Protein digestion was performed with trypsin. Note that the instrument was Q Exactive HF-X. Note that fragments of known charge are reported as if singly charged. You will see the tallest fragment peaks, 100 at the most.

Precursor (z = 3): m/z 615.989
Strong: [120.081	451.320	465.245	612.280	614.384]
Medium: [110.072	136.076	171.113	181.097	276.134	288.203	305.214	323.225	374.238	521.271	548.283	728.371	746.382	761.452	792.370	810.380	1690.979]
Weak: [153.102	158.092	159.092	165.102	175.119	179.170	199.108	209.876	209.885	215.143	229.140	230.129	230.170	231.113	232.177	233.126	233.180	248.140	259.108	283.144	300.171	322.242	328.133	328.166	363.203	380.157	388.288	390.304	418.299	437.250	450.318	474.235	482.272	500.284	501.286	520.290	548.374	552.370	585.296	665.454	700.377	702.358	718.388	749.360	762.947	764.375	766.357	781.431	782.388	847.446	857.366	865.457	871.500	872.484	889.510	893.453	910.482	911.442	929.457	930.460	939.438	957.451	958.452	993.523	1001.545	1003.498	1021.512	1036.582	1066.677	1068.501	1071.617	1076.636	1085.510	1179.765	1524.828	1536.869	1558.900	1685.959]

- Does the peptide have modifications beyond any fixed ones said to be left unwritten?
  Yes, list a TMTpro tag on the N-terminus, carbamidomethylation on C1, oxidation on M2 and a TMTpro tag on K9.

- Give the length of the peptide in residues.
  9 residues.

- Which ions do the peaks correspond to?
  {"y1": 451.320, "y2": 614.384, "y3": 761.452, "y4": 889.510, "y5": 1036.582, "b1": 465.245, "b2": 612.280, "b4": 810.380, "b5": 957.451, "b6": 1085.510, "y4-H2O": 871.500, "y4-NH3": 872.484, "b2-CH4SO": 548.283, "b4-CH4SO": 746.382, "b4-H2O": 792.370, "b5-CH4SO": 893.453, "b5-H2O": 939.438, "b6-CH4SO": 1021.512, "a1": 437.250, "a4": 782.388, "a5": 929.457, "int(PT-CO)": 171.113, "int(PT-H2O)": 181.097, "int(PT)": 199.108, "int(FQ-CO)": 248.140, "int(FQ)": 276.134, "int(PTFQ)": 474.235, "immonium F": 120.081, "immonium Y": 136.076, "whole tag": 305.214, "a5 M+1": 930.460}

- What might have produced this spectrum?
  - [TMTpro]-C[Carbamidomethyl]M[Oxidation]PTFQFYK[TMTpro]: 99%

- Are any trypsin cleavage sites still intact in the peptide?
  No missed sites.

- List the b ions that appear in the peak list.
  b1, b2, b4, b5 and b6.

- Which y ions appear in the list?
  y1, y2, y3, y4 and y5.

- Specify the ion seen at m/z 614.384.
  m/z 614.384 = y2; the last 2 residues (YK), charge 1+.